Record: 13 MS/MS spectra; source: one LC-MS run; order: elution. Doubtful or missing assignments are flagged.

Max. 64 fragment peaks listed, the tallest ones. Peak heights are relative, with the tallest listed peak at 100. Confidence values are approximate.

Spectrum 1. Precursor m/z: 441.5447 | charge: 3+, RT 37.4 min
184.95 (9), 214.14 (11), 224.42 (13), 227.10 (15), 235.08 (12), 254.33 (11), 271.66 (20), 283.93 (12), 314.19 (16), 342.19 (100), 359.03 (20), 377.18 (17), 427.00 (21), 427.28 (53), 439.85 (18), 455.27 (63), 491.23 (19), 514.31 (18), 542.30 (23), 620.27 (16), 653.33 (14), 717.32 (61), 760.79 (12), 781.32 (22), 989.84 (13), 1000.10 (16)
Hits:
1) RGQISPEM[+15.9949]M[+15.9949]NK [90%]
Share of listed intensity explained: 68%
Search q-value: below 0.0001
Source protein: Replicative DNA helicase (dnaB, Q8KFW5)
Location: 281-291
Taxon: Chlorobaculum tepidum
Peak identities: 227.10 is int(PE); 271.66 is b5 2+; 314.19 is a3; 342.19 is b3; 427.28 is a4; 455.27 is b4; 491.23 is y8 2+; 514.31 is a5; 542.30 is b5; 620.27 is y5-CH4SO; 717.32 is y6-CH4SO; 781.32 is y6

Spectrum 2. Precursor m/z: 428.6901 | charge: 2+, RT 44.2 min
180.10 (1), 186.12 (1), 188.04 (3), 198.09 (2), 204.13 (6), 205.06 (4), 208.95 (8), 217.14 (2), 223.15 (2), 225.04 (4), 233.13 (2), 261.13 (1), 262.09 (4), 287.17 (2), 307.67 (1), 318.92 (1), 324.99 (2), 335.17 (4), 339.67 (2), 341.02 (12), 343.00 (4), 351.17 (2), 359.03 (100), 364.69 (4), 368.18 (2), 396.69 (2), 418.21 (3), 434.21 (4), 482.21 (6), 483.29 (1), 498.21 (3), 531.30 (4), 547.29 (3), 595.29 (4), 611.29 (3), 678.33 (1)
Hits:
1) GGM[+15.9949]IMM[+15.9949]GK [50%]
2) GGM[+15.9949]IM[+15.9949]MGK [40%]
The fragments leave the site open.
Source protein: Serine hydroxymethyltransferase (glyA, Q8KC36)
Location: 235-242
Taxon: Chlorobaculum tepidum
Peak identities under the best match: 186.12 is y2-H2O; 198.09 is b3-CH4SO; 204.13 is y2; 262.09 is b3; 287.17 is y3-CH4SO; 351.17 is y3; 396.69 is prec-CH4SO 2+; 418.21 is y4-CH4SO; 482.21 is y4; 531.30 is y5-CH4SO; 595.29 is y5; 678.33 is y6-CH4SO

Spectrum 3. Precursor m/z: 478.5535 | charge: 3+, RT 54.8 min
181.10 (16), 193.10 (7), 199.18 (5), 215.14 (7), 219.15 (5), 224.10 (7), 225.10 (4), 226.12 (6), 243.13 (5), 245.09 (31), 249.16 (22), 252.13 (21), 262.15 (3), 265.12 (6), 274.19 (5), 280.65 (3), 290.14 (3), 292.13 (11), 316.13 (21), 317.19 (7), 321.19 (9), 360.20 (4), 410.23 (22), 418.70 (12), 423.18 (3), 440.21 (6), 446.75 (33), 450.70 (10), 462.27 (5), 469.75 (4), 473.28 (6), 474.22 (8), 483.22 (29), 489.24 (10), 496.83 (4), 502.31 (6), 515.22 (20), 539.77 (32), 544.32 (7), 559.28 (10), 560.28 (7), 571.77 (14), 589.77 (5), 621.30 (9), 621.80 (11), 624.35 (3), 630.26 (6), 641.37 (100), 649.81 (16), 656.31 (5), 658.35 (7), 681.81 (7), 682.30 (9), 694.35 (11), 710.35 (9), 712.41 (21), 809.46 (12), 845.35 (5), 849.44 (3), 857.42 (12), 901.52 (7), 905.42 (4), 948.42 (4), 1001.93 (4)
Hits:
1) AGYIEYSGM[+15.9949]RDR [90%]
Share of listed intensity explained: 22%
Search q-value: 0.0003
Source protein: ExbB/TolQ family protein (CT0633, Q8KEQ3)
Location: 86-97
Taxon: Chlorobaculum tepidum
Peak identities: 290.14 is y2; 292.13 is b3; 418.70 is y7-CH4SO 2+; 450.70 is y7 2+; 483.22 is y8-CH4SO 2+; 515.22 is y8 2+; 539.77 is y9-CH4SO 2+; 571.77 is y9 2+; 649.81 is y11-CH4SO 2+; 681.81 is y11 2+; 682.30 is y11 2+ M+1
Probable co-eluting peptide: M[+15.9949]PAPALGQR (2+), giving 245.09 is b2; 316.13 is b3; 360.20 is y3; 473.28 is y4; 544.32 is y5; 641.37 is y6; 712.41 is y7; 809.46 is y8

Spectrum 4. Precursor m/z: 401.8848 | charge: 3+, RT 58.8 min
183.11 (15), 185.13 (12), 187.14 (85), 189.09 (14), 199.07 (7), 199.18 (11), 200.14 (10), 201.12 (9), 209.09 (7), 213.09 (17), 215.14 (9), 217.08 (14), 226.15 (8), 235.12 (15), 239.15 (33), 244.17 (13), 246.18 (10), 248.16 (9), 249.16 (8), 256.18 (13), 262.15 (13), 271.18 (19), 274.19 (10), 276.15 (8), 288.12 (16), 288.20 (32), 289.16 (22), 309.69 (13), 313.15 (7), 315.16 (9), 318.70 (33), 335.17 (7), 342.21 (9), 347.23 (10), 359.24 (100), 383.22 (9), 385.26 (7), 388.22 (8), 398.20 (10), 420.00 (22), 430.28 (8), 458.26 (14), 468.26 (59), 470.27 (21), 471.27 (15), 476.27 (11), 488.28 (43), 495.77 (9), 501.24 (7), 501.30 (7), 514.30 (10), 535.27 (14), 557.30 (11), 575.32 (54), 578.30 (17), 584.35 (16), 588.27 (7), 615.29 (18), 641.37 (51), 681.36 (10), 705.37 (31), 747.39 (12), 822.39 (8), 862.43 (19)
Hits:
1) VRPDM[+15.9949]IETVK [90%]
Share of listed intensity explained: 15%
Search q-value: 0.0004
Source protein: o-succinylbenzoate synthase (menC, Q8KBE1)
Location: 350-359
Taxon: Chlorobaculum tepidum
Peak identities: 239.15 is b2-NH3; 246.18 is y2; 256.18 is b2; 347.23 is y3; 458.26 is y4-H2O; 468.26 is b4; 476.27 is y4; 615.29 is b5
Probable co-eluting peptide: TLKDATSEAIR (3+), giving 215.14 is b2; 288.20 is y2; 359.24 is y3; 488.28 is y4; 575.32 is y5; 747.39 is y7; 862.43 is y8

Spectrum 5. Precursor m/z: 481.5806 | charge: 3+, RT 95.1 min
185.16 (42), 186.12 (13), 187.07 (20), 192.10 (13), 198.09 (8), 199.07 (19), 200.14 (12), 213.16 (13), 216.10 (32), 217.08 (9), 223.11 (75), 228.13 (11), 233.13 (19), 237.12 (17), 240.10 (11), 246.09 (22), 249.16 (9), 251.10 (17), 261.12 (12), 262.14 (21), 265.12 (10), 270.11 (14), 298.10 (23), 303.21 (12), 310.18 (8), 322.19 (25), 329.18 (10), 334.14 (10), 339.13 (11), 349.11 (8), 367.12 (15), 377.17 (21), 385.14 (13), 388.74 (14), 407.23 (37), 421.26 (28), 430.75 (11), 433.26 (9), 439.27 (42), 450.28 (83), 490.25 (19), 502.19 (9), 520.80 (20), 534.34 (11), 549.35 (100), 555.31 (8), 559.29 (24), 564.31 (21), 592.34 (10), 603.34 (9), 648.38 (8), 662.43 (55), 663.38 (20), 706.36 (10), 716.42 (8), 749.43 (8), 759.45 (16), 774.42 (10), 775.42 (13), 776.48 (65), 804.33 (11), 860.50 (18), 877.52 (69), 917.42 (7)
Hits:
1) EGESYTNLVFRK [99%]
Share of listed intensity explained: 65%
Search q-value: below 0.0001
Source protein: Uncharacterized protein (CT0487, Q8KF45)
Location: 60-71
Taxon: Chlorobaculum tepidum
Peak identities: 185.16 is int(LV-CO); 187.07 is b2; 198.09 is int(TN-H2O); 199.07 is int(ES-H2O); 200.14 is int(NL-CO); 213.16 is int(LV); 216.10 is int(TN); 217.08 is int(ES); 223.11 is int(SY-CO); 228.13 is int(NL); 237.12 is int(YT-CO); 251.10 is int(SY); 265.12 is int(YT); 298.10 is b3-H2O; 303.21 is y2; 329.18 is int(TNL); 385.14 is b4-H2O; 388.74 is y6 2+; 430.75 is y7-NH3 2+; 433.26 is y3-NH3; 439.27 is y7 2+; 450.28 is y3; 520.80 is y8 2+; 549.35 is y4; 555.31 is y9-H2O 2+; 564.31 is y9 2+; 662.43 is y5; 759.45 is y6-NH3; 776.48 is y6; 860.50 is y7-NH3; 877.52 is y7

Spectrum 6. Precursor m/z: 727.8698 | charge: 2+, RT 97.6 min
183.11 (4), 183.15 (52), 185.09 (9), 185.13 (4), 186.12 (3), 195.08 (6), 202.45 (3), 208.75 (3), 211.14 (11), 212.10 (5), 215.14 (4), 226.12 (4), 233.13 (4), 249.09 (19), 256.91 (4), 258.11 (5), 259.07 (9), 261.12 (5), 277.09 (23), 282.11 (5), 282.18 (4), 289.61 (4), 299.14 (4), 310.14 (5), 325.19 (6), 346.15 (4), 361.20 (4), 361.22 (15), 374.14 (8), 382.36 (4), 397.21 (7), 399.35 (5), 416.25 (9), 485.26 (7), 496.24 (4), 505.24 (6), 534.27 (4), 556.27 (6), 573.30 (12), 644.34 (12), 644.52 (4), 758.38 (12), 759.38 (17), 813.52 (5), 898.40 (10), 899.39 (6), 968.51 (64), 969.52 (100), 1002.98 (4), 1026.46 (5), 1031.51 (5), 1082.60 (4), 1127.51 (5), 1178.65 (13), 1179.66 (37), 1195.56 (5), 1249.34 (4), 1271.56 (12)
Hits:
1) M[+15.9949]EPIPINAPDSVR [99%]
Share of listed intensity explained: 33%
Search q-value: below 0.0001
Source protein: Phosphoenolpyruvate carboxykinase [GTP] (pckG, Q8KAD1)
Location: 1-13
Taxon: Chlorobaculum tepidum
Peak identities: 249.09 is a2; 259.07 is b2-H2O; 277.09 is b2; 310.14 is b3-CH4SO; 325.19 is int(PIN); 361.22 is y3; 374.14 is b3; 556.27 is y5-NH3; 573.30 is y5; 644.34 is y6; 758.38 is y7; 968.51 is y9; 1178.65 is y11

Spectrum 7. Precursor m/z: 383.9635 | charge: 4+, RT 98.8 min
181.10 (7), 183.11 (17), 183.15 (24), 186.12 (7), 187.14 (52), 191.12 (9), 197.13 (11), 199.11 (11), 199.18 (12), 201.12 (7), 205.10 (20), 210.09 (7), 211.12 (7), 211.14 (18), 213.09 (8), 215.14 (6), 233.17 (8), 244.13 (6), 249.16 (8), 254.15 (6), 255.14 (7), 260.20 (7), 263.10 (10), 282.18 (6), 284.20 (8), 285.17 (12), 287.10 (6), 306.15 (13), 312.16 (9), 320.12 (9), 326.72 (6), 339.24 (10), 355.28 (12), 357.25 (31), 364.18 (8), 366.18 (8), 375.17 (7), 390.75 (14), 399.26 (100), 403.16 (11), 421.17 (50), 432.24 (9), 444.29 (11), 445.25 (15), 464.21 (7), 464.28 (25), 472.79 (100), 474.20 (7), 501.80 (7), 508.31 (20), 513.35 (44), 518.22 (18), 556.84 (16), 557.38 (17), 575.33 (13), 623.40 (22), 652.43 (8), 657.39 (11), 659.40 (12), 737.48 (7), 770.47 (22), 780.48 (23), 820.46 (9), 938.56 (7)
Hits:
1) TGFDPAFGARPLKR [90%]
Share of listed intensity explained: 55%
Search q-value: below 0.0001
Source protein: Probable chaperone protein ClpB 1 (clpB1, Q8KG79)
Location: 386-399
Taxon: Chlorobaculum tepidum
Peak identities: 183.15 is int(PL-CO); 205.10 is int(GF); 211.14 is int(PL); 213.09 is int(DP); 263.10 is int(FD); 285.17 is int(GAR); 306.15 is b3; 320.12 is int(GFD); 326.72 is y5-NH3 2+; 339.24 is int(PLK); 390.75 is y7-NH3 2+; 399.26 is y7 2+; 403.16 is b4-H2O; 421.17 is b4; 432.24 is int(FGAR); 464.28 is y8-NH3 2+; 472.79 is y8 2+; 508.31 is y9 2+; 513.35 is y4; 518.22 is b5; 556.84 is y10 2+; 652.43 is y5-NH3; 780.48 is y7-NH3

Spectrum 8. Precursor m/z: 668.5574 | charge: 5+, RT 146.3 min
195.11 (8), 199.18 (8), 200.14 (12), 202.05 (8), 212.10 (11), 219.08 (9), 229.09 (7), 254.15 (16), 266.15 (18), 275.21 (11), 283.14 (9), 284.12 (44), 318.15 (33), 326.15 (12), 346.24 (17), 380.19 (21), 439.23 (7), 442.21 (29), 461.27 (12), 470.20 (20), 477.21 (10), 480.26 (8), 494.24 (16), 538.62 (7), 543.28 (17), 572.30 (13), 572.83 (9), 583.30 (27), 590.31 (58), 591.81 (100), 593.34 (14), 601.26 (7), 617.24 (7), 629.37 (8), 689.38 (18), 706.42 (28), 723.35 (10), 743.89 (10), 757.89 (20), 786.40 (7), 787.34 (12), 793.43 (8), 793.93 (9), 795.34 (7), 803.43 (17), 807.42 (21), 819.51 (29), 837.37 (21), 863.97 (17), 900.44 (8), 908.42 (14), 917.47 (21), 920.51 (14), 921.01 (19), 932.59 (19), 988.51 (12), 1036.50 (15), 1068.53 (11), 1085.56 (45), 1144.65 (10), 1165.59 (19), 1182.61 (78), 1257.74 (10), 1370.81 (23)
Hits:
1) VAM[+15.9949]PADWPNNLLIKDHVIIPPANNVEDAKK [90%]
Share of listed intensity explained: 66%
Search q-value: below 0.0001
Source protein: Peroxiredoxin (CT1747, Q8KBN8)
Location: 162-191
Taxon: Chlorobaculum tepidum
Peak identities: 195.11 is int(PP); 200.14 is int(AK); 212.10 is int(PN); 219.08 is int(AM[+15.9949]); 229.09 is int(NN); 254.15 is b3-CH4SO; 266.15 is int(PPA); 275.21 is y2; 283.14 is int(PAN); 284.12 is int(PAD); 318.15 is b3; 326.15 is int(PNN); 346.24 is y3; 380.19 is int(PPAN); 439.23 is int(PNNL); 461.27 is y4; 470.20 is int(PADW); 480.26 is int(KDHV); 494.24 is int(PPANN); 543.28 is y10 2+; 572.30 is y5-H2O; 583.30 is y11-NH3 2+; 590.31 is y5; 591.81 is y11 2+; 601.26 is b6; 689.38 is y6; 723.35 is b7-CH4SO; 786.40 is y7-NH3; 787.34 is b7; 803.43 is y7; 900.44 is y8-NH3; 917.47 is y8; 988.51 is y9; 1068.53 is y10-NH3; 1085.56 is y10; 1165.59 is y11-NH3; 1182.61 is y11

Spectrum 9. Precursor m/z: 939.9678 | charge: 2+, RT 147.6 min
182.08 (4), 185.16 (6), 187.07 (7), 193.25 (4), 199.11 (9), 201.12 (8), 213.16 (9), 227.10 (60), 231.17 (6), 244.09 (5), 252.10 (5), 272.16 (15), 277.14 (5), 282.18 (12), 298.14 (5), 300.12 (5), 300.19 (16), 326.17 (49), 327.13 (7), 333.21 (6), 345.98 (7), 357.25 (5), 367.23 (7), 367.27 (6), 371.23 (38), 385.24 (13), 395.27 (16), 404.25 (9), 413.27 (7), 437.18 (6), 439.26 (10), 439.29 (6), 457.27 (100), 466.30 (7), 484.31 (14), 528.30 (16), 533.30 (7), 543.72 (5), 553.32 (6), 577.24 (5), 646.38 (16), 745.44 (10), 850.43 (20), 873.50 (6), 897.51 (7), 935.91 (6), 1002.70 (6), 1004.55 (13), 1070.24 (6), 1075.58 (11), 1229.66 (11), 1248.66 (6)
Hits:
1) LGEGTGAAM[+15.9949]AMQVIEASVK [90%]
Share of listed intensity explained: 16%
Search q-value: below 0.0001
Source protein: Nicotinate-nucleotide--dimethylbenzimidazole phosphoribosyltransferase (cobT, Q8KDU8)
Location: 317-335
Taxon: Chlorobaculum tepidum
Peak identities: 272.16 is a3; 333.21 is y3; 404.25 is y4; 533.30 is y5; 646.38 is y6; 745.44 is y7; 873.50 is y8; 1004.55 is y9; 1075.58 is y10; 1229.66 is y12-CH4SO

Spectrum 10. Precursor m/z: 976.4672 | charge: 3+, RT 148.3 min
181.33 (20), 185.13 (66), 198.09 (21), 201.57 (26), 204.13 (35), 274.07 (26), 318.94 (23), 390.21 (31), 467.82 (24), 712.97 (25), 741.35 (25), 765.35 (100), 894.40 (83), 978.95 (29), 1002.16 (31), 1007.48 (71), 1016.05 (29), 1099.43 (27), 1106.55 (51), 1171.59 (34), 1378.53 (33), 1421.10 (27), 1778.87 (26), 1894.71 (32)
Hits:
1) ALFGSNDVTTAHSDYEIVLEGGSSSWGK [90%]
Share of listed intensity explained: 49%
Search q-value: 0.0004
Source protein: Bacteriochlorophyll a protein (fmoA, Q46393)
Location: 2-29
Taxon: Chlorobaculum tepidum
Peak identities: 185.13 is b2; 204.13 is y2; 390.21 is y3; 765.35 is y8; 894.40 is y9; 1007.48 is y10; 1106.55 is y11

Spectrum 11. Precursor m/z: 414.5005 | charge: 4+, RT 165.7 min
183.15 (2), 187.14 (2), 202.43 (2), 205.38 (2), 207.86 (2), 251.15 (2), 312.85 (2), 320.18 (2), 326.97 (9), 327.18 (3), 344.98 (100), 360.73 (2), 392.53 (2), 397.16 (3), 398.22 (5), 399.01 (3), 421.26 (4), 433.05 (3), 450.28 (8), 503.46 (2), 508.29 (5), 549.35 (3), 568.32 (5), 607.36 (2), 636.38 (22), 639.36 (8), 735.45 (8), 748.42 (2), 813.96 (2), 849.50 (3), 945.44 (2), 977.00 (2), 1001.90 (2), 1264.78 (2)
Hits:
1) AAFLHVAPLVSVFRK [90%]
Share of listed intensity explained: 26%
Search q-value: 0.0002
Source protein: UDP-N-acetylglucosamine 2-epimerase, putative (CT2095, Q8KAR1)
Location: 15-29
Taxon: Chlorobaculum tepidum
Peak identities: 320.18 is b6 2+; 398.22 is int(FLH); 421.26 is int(LHVA); 450.28 is y3; 549.35 is y4; 636.38 is y5; 639.36 is b6; 735.45 is y6

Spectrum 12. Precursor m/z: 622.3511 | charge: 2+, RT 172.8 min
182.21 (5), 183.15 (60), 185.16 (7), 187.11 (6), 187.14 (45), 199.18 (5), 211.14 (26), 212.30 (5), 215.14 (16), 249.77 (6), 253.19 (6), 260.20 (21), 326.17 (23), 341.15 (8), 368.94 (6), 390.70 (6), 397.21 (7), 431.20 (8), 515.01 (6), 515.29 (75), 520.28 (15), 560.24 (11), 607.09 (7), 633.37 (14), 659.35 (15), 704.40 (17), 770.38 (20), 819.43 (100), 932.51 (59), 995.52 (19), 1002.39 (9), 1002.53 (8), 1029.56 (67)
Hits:
1) LTPLDALMELK [99%]
Share of listed intensity explained: 78%
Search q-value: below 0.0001
Source protein: DNA mismatch repair protein MutS (mutS, Q8KCC0)
Location: 857-867
Taxon: Chlorobaculum tepidum
Peak identities: 183.15 is int(PL-CO); 187.14 is a2; 211.14 is int(PL); 215.14 is b2; 260.20 is y2; 326.17 is int(PLD); 397.21 is int(PLDA); 431.20 is int(DALM); 515.29 is y9 2+; 520.28 is y4; 633.37 is y5; 704.40 is y6; 819.43 is y7; 932.51 is y8; 1029.56 is y9

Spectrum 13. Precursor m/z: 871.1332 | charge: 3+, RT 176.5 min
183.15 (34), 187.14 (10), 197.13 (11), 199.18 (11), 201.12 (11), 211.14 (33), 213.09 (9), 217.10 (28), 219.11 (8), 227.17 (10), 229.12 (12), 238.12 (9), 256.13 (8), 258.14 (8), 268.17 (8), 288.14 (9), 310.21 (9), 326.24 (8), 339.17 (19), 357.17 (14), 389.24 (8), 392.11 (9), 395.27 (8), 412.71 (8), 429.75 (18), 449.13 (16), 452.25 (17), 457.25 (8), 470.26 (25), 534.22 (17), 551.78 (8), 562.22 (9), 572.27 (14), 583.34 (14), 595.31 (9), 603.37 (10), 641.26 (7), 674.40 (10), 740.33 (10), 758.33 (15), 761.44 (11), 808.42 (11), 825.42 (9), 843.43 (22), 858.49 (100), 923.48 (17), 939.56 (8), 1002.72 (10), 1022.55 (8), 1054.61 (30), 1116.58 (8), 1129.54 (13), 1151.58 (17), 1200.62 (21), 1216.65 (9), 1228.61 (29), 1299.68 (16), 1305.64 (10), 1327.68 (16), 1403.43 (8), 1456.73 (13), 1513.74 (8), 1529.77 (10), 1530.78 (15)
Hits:
1) FSAPFFREFVVETPVPSATIIEK [90%]
Share of listed intensity explained: 47%
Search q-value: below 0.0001
Source protein: Probable glycine dehydrogenase (decarboxylating) subunit 1 (gcvPA, Q8KC05)
Location: 378-400
Taxon: Chlorobaculum tepidum
Peak identities: 217.10 is b2-H2O; 238.12 is int(SAP-H2O); 256.13 is int(SAP); 258.14 is y2-H2O; 288.14 is b3-H2O; 357.17 is int(PSAT); 389.24 is y3; 429.75 is y8 2+; 452.25 is int(PVPSA); 470.26 is int(PSATI); 583.34 is int(PSATII); 603.37 is y5; 674.40 is y6; 761.44 is y7; 858.49 is y8; 1022.55 is y18-H2O 2+; 1054.61 is y10; 1129.54 is b9; 1200.62 is a10; 1228.61 is b10; 1299.68 is a11; 1327.68 is b11; 1456.73 is b12

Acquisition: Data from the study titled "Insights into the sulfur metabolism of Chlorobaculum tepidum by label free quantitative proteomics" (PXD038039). The sample was sourced from Chlorobaculum tepidum TLS. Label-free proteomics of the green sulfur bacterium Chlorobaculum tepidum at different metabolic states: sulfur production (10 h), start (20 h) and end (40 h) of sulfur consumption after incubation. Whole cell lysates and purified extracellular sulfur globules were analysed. The protease here was trypsin. Fragmentation was done with HCD.